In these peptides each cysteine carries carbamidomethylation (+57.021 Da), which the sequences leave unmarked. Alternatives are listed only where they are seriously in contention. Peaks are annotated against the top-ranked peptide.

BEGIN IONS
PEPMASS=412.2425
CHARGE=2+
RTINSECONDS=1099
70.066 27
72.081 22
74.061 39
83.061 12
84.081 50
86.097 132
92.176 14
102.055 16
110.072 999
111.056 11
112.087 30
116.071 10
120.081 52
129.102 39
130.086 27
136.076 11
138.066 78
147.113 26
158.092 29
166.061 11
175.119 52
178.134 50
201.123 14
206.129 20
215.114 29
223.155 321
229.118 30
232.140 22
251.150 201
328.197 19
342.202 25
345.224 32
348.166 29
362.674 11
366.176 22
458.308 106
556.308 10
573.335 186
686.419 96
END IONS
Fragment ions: {"Imm-L/I": 86.097, "Imm-H": 110.072, "Imm-R-NH3": 112.087, "y1-NH3": 158.092, "y1": 175.119, "internal-LD-CO": 201.123, "y2-NH3": 215.114, "a2": 223.155, "internal-LD": 229.118, "y2": 232.140, "b2": 251.150, "y3-NH3": 328.197, "internal-LDI": 342.202, "y3": 345.224, "b3-H2O": 348.166, "b3": 366.176, "y4": 458.308, "y5-NH3": 556.308, "y5": 573.335, "y6": 686.419}
Candidate peptides:
1. HLDIIGR - firm, 99%
Mods: none; Formula: C36H62N12O10; Precursor mass error: -0.9 ppm; Matched intensity: 82%; Precursor neutral mass: 822.470 Da

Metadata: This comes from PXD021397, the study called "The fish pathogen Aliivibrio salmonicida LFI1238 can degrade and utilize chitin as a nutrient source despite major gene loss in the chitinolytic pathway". Sample: Aliivibrio salmonicida LFI1238. Experimental condition: strain: LFI1238; medium: minimal medium with 1% beta-chitin as sole carbon source; time: mid-exponential phase. Proteolysis: trypsin. How were the spectra acquired? On Q Exactive, using HCD.